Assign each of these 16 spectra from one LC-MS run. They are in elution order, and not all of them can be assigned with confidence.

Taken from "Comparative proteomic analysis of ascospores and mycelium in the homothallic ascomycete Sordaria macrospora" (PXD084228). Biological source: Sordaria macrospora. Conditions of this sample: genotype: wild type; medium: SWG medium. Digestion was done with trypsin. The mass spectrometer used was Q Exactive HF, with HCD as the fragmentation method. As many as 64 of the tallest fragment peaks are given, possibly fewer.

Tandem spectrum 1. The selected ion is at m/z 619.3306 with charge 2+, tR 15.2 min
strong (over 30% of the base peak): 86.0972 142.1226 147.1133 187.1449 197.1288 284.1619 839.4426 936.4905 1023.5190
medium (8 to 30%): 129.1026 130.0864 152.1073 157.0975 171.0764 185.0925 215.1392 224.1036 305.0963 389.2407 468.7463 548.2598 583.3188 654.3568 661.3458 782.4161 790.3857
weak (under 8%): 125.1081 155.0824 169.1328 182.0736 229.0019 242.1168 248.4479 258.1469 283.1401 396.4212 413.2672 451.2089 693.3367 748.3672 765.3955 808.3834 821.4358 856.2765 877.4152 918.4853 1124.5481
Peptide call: LTSPGQAH[+57.0215]LEK
Assignment confidence: likely, 75%
Could also be: none of these [unlikely, 25%]
Matched peaks: Imm-L/I (86.0972) | y(1)-H2O+ (129.1026) | y(1)-NH3+ (130.0864) | y(1)+ (147.1133) | int. PG (155.0824) | int. SP-CO (157.0975) | int. SP (185.0925) | a(2)+ (187.1449) | b(2)-H2O+ (197.1288) | b(2)+ (215.1392) | y(2)-H2O+ (258.1469) | int. PGQ (283.1401) | b(3)-H2O+ (284.1619) | y(3)+ (389.2407) | y(8)++ (468.7463) | int. PGQAH[+57.0215] (548.2598) | y(4)+ (583.3188) | y(5)+ (654.3568) | int. PGQAH[+57.0215]L (661.3458) | y(6)-NH3+ (765.3955) | y(6)+ (782.4161) | y(7)-H2O+ (821.4358) | y(7)+ (839.4426) | y(8)-H2O+ (918.4853) | y(8)+ (936.4905) | y(9)+ (1023.5190)

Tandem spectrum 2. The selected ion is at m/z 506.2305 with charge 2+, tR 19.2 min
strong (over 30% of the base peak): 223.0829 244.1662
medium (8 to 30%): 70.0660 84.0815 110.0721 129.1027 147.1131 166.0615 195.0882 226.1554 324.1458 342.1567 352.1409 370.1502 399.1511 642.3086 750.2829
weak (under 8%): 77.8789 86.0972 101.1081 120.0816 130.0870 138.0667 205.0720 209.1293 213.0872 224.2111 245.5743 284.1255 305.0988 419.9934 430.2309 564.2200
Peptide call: [+27.9949]-HGFPDADPK
Assignment confidence: probable, 85%
Could also be: none of these [unlikely, 15%]
Mods: formylation on the N-terminus
Chemical formula: C45H62N12O15
Monoisotopic mass: 1010.4458 Da
Precursor error: +0.7 ppm
Matched peaks: Imm-P (70.0660) | Imm-K-NH3 (84.0815) | Imm-K (101.1081) | Imm-H (110.0721) | Imm-F (120.0816) | y(1)-H2O+ (129.1027) | y(1)-NH3+ (130.0870) | a(1)+ (138.0667) | y(1)+ (147.1131) | b(1)+ (166.0615) | a(2)+ (195.0882) | b(2)-H2O+ (205.0720) | int. PD (213.0872) | b(2)+ (223.0829) | y(2)-H2O+ (226.1554) | y(2)+ (244.1662) | int. PDA (284.1255) | a(3)+ (342.1567) | b(3)-H2O+ (352.1409) | b(3)+ (370.1502) | int. PDAD (399.1511) | y(4)+ (430.2309) | b(5)-H2O+ (564.2200) | y(6)+ (642.3086) | b(7)-H2O+ (750.2829)

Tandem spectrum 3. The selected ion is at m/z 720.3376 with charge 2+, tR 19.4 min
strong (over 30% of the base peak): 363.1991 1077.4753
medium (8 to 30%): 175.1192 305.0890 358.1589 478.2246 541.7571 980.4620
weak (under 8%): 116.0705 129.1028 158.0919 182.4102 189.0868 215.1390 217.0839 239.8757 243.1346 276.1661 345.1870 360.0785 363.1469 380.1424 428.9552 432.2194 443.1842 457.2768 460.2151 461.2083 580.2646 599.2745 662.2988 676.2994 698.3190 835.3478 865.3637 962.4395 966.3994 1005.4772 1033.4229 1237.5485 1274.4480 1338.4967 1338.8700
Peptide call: IEDVTPTPSDSTR + a sodium ion in place of a proton (+21.982 Da) (site open)
Assignment confidence: probable, 90%
Matched peaks: y(1)-NH3+ (158.0919) | y(1)+ (175.1192) | int. ST (189.0868) | a(2)+ (215.1390) | b(2)+ (243.1346) | y(2)+ (276.1661) | y(3)-H2O+ (345.1870) | y(3)+ (363.1991) | b(3)+ (380.1424) | y(4)-H2O+ (460.2151) | b(4)-H2O+ (461.2083) | y(4)+ (478.2246) | b(5)+ (580.2646) | y(11)++ (599.2745) | y(6)+ (662.2988) | b(9)+ (962.4395) | b(10)+ (1077.4753)

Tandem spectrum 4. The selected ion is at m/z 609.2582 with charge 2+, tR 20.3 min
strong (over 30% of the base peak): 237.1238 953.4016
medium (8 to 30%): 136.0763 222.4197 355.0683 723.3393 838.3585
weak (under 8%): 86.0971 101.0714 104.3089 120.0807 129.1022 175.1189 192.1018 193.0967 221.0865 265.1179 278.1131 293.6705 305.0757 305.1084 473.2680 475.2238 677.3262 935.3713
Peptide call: TYDDTFS[+27.9949]GQR
Assignment confidence: probable, 85%
Could also be: none of these [unlikely, 15%]
Mods: formylation on S7
Chemical formula: C51H72N14O21
Monoisotopic mass: 1216.4996 Da
Precursor error: +1.8 ppm
Matched peaks: Imm-Q (101.0714) | Imm-F (120.0807) | Imm-Y (136.0763) | y(1)+ (175.1189) | a(2)+ (237.1238) | b(2)+ (265.1179) | y(4)+ (475.2238) | y(6)+ (723.3393) | y(7)+ (838.3585) | y(8)-H2O+ (935.3713) | y(8)+ (953.4016)

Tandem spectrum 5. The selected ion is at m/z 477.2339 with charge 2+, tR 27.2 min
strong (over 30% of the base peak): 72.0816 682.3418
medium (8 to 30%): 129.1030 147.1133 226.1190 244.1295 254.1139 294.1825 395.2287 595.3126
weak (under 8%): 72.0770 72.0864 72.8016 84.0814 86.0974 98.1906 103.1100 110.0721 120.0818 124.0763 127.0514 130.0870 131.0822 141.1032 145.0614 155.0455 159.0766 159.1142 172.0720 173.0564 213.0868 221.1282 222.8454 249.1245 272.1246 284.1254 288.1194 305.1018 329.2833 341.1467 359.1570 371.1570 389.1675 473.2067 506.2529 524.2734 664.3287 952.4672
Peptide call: [+27.9949]-GSVSAETFK
Assignment confidence: likely, 80%
Could also be: GS[+27.9949]VSAETFK [unlikely, 5%]
Matched peaks, taking the likeliest candidate: Imm-V (72.0816) | Imm-K-NH3 (84.0814) | Imm-F (120.0818) | y(1)-H2O+ (129.1030) | y(1)-NH3+ (130.0870) | int. SA-CO (131.0822) | a(2)+ (145.0614) | y(1)+ (147.1133) | b(2)-H2O+ (155.0455) | int. SA (159.0766) | b(2)+ (173.0564) | int. TF-CO (221.1282) | a(3)+ (244.1295) | int. TF (249.1245) | b(3)-H2O+ (254.1139) | b(3)+ (272.1246) | int. SAE (288.1194) | y(2)+ (294.1825) | b(4)-H2O+ (341.1467) | b(4)+ (359.1570) | int. SAET (389.1675) | y(3)+ (395.2287) | y(4)+ (524.2734) | y(5)+ (595.3126) | y(6)-H2O+ (664.3287) | y(6)+ (682.3418)

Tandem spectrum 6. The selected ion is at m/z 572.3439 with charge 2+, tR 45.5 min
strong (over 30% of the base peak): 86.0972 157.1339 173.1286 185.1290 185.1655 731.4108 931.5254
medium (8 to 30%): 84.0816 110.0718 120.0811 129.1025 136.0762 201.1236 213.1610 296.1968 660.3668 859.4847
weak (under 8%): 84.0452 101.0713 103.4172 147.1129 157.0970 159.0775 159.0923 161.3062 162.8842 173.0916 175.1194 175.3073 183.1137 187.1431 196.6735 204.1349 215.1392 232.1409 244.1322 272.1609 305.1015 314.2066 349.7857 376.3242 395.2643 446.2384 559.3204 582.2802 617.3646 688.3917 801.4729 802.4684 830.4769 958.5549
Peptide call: LVTVATLVD[+57.0215]R
Assignment confidence: likely, 70%
Could also be: none of these [unlikely, 30%]
Matched peaks: Imm-L/I (86.0972) | int. AT (173.0916) | int. VT-CO (173.1286) | y(1)+ (175.1194) | int. VT-H2O (183.1137) | a(2)+ (185.1655) | int. TL-CO (187.1431) | int. VT (201.1236) | b(2)+ (213.1610) | int. TL (215.1392) | int. TVA (272.1609) | b(3)-H2O+ (296.1968) | b(3)+ (314.2066) | b(4)-H2O+ (395.2643) | y(3)+ (446.2384) | y(4)+ (559.3204) | y(5)+ (660.3668) | y(6)+ (731.4108) | y(7)+ (830.4769) | y(8)+ (931.5254)

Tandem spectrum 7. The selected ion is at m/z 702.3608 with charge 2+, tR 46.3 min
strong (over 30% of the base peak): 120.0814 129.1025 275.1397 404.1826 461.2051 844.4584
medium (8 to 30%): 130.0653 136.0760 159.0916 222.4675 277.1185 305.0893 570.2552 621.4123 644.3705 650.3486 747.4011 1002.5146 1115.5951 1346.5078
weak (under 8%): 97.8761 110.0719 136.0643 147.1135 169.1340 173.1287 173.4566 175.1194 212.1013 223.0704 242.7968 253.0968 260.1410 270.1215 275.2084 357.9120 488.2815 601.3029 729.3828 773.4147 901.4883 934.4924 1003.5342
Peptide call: [+27.9949]-VFEGVPPPYDKK
Assignment confidence: probable, 90%
Mods: formylation on the N-terminus
Chemical formula: C67H98N14O19
Monoisotopic mass: 1402.7133 Da
Precursor error: -4.4 ppm
Matched peaks: Imm-F (120.0814) | y(1)-H2O+ (129.1025) | Imm-Y (136.0760) | y(1)+ (147.1135) | b(2)+ (275.1397) | y(2)+ (275.2084) | int. FE (277.1185) | b(3)+ (404.1826) | b(4)+ (461.2051) | int. PPPYD (570.2552) | int. PPYDK (601.3029) | y(5)+ (650.3486) | y(6)+ (747.4011) | y(7)+ (844.4584)

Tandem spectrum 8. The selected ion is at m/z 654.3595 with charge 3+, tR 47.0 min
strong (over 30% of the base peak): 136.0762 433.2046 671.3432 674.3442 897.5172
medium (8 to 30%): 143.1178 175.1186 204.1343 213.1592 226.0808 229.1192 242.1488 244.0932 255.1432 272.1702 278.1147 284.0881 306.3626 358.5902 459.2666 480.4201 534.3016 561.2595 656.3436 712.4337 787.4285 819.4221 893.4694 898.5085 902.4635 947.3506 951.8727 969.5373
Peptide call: KLALASGAANYNILQNN[+0.9840]GK
Assignment confidence: probable, 85%
Could also be: KLALASGAANYNILQN[+0.9840]NGK [unlikely, 5%]
Mods: deamidation on N17
Chemical formula: C85H141N25O28
Monoisotopic mass: 1960.0378 Da
Precursor error: +9.6 ppm
Matched peaks, taking the likeliest candidate: Imm-Y (136.0762) | y(2)+ (204.1343) | int. LQ (242.1488) | int. NY (278.1147) | y(4)+ (433.2046) | y(5)+ (561.2595) | y(6)+ (674.3442) | b(8)+ (712.4337) | y(7)+ (787.4285) | b(10)+ (897.5172)

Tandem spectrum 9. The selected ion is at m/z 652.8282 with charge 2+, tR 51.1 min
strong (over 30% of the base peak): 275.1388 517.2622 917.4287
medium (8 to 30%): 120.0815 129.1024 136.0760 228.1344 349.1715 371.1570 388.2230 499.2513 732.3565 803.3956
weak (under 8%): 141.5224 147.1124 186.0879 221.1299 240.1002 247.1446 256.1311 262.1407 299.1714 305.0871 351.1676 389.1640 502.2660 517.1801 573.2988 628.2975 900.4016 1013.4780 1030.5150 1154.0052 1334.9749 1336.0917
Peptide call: [+27.9949]-FVINASQPASDK
Assignment confidence: probable, 85%
Could also be: none of these [unlikely, 15%]
Mods: formylation on the N-terminus
Chemical formula: C57H89N15O20
Monoisotopic mass: 1303.6408 Da
Precursor error: +0.8 ppm
Matched peaks: Imm-F (120.0815) | y(1)-H2O+ (129.1024) | y(1)+ (147.1124) | int. NA (186.0879) | int. IN (228.1344) | a(2)+ (247.1446) | int. PAS (256.1311) | y(2)+ (262.1407) | b(2)+ (275.1388) | int. INA (299.1714) | y(3)+ (349.1715) | int. PASD (371.1570) | b(3)+ (388.2230) | y(5)-H2O+ (499.2513) | b(4)+ (502.2660) | y(5)+ (517.2622) | b(5)+ (573.2988) | y(6)-NH3+ (628.2975) | y(7)+ (732.3565) | y(8)+ (803.3956) | y(9)-NH3+ (900.4016) | y(9)+ (917.4287) | y(10)-NH3+ (1013.4780) | y(10)+ (1030.5150)

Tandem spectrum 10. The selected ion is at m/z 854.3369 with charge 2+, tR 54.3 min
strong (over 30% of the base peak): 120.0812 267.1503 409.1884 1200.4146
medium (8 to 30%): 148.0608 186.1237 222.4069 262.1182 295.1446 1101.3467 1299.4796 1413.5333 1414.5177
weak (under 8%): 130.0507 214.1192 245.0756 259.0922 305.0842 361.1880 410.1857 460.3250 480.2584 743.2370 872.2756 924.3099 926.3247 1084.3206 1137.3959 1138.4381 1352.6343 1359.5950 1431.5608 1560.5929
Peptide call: FFNVVNDEAEEDEE, carrying a sodium ion in place of a proton (+21.982 Da) at an undetermined site
Assignment confidence: probable, 90%
Matched peaks: Imm-F (120.0812) | y(1)-H2O+ (130.0507) | y(1)+ (148.0608) | int. NV-CO (186.1237) | int. NV (214.1192) | int. DE (245.0756) | y(2)-H2O+ (259.0922) | int. FN (262.1182) | a(2)+ (267.1503) | b(2)+ (295.1446) | int. FNV (361.1880) | b(3)+ (409.1884) | y(6)+ (743.2370) | y(7)+ (872.2756) | y(9)-NH3+ (1084.3206) | y(9)+ (1101.3467) | y(10)+ (1200.4146) | y(11)+ (1299.4796) | y(12)+ (1413.5333) | b(12)-NH3+ (1414.5177) | b(12)+ (1431.5608) | b(13)+ (1560.5929)

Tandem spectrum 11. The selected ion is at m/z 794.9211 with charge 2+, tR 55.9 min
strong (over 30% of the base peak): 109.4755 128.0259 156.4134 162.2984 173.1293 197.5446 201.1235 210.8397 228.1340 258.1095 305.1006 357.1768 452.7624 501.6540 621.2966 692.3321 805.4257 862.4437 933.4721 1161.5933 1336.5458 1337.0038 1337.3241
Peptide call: SIVQEVAGLAPYE[+57.0215]R
Assignment confidence: likely, 70%
Could also be: none of these [unlikely, 30%]
Matched peaks: a(2)+ (173.1293) | b(2)+ (201.1235) | int. VAG (228.1340) | int. VQE (357.1768) | y(4)+ (621.2966) | y(5)+ (692.3321) | y(6)+ (805.4257) | y(7)+ (862.4437) | y(8)+ (933.4721) | y(10)+ (1161.5933)

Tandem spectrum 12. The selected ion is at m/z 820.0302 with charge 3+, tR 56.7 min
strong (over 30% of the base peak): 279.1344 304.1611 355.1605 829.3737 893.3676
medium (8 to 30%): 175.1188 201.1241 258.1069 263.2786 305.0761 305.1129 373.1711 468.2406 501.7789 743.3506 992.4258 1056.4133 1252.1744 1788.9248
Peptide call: AAETIAADIDSDLDYPTEM[+15.9949]DER picked at isotope +1
Assignment confidence: probable, 90%
Mods: oxidation on M19
Chemical formula: C101H157N25O44S
Monoisotopic mass: 2456.0537 Da
Matched peaks: y(1)+ (175.1188) | int. AAD (258.1069) | y(2)+ (304.1611) | b(4)-H2O+ (355.1605) | b(4)+ (373.1711) | b(5)-H2O+ (468.2406) | b(8)+ (743.3506) | y(7)+ (893.3676) | y(8)-CH4SO+ (992.4258)

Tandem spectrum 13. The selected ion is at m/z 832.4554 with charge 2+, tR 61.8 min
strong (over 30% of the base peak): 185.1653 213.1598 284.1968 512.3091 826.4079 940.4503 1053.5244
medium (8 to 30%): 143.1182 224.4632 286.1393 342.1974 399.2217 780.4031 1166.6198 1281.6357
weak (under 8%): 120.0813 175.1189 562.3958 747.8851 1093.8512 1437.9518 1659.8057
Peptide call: VLAVDLLNPS[+27.9949]PAAEAR
Assignment confidence: likely, 80%
Could also be: none of these [unlikely, 20%]
Matched peaks: y(1)+ (175.1189) | a(2)+ (185.1653) | b(2)+ (213.1598) | b(3)+ (284.1968) | int. AVD (286.1393) | int. LAVD (399.2217) | y(8)+ (826.4079) | y(9)+ (940.4503) | y(10)+ (1053.5244) | y(11)+ (1166.6198) | y(12)+ (1281.6357)

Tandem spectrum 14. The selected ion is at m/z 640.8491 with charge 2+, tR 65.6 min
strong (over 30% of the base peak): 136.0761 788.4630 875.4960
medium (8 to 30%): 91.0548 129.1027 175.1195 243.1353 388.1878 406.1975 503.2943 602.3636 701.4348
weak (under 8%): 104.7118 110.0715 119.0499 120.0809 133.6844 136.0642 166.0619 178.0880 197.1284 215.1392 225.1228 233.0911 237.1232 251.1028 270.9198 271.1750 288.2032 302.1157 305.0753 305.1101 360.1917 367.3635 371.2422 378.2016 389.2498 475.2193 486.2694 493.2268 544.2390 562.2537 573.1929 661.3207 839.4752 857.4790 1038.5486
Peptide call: [+27.9949]-LTYSSVVNTIR
Assignment confidence: probable, 85%
Could also be: none of these [unlikely, 15%]
Mods: formylation on the N-terminus
Chemical formula: C56H93N15O19
Monoisotopic mass: 1279.6772 Da
Precursor error: +5.0 ppm
Matched peaks: Imm-Y (136.0761) | y(1)+ (175.1195) | a(2)+ (215.1392) | b(2)-H2O+ (225.1228) | int. YS-H2O (233.0911) | b(2)+ (243.1353) | int. YS (251.1028) | y(2)-NH3+ (271.1750) | y(2)+ (288.2032) | y(3)-H2O+ (371.2422) | a(3)+ (378.2016) | b(3)-H2O+ (388.1878) | y(3)+ (389.2498) | b(3)+ (406.1975) | b(4)-H2O+ (475.2193) | y(4)-NH3+ (486.2694) | b(4)+ (493.2268) | y(4)+ (503.2943) | b(5)-H2O+ (562.2537) | y(5)+ (602.3636) | b(6)-H2O+ (661.3207) | y(6)+ (701.4348) | y(7)+ (788.4630) | y(8)-H2O+ (857.4790) | y(8)+ (875.4960) | y(9)+ (1038.5486)

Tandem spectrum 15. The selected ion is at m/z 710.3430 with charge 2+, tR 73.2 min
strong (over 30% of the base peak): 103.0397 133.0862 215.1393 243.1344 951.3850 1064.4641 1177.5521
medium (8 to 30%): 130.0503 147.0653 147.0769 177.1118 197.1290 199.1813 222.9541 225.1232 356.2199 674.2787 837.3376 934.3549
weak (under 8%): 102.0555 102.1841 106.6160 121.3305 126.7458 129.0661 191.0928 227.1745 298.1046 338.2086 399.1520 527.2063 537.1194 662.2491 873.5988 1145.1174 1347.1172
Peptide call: EILLNYFQTEQ with a sodium ion in place of a proton (+21.982 Da); the site is not settled
Assignment confidence: probable, 90%
Matched peaks: a(1)+ (102.0555) | y(1)-H2O+ (129.0661) | y(1)-NH3+ (130.0503) | y(1)+ (147.0769) | int. IL-CO (199.1813) | a(2)+ (215.1393) | b(2)-H2O+ (225.1232) | int. IL (227.1745) | b(2)+ (243.1344) | y(2)+ (298.1046) | b(3)-H2O+ (338.2086) | b(3)+ (356.2199) | y(3)+ (399.1520) | y(4)+ (527.2063) | y(5)+ (674.2787) | y(6)+ (837.3376) | y(7)-NH3+ (934.3549) | y(7)+ (951.3850) | y(8)+ (1064.4641) | y(9)+ (1177.5521)

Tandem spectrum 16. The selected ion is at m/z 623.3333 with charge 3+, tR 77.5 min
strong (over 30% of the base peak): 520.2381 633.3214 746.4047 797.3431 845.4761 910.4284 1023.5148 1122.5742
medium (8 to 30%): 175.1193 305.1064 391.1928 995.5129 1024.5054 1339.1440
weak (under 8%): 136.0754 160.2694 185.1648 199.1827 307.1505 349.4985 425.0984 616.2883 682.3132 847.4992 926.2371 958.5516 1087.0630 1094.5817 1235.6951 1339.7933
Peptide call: [+27.9949]-GPVREDDILVLLESER
Assignment confidence: likely, 75%
Could also be: none of these [unlikely, 25%]
Matched peaks: y(1)+ (175.1193) | y(3)+ (391.1928) | y(4)+ (520.2381) | y(5)-NH3+ (616.2883) | y(5)+ (633.3214) | b(6)+ (682.3132) | y(6)+ (746.4047) | b(7)+ (797.3431) | y(7)+ (845.4761) | b(8)+ (910.4284) | y(8)+ (958.5516) | a(9)+ (995.5129) | b(9)+ (1023.5148) | a(10)+ (1094.5817) | b(10)+ (1122.5742)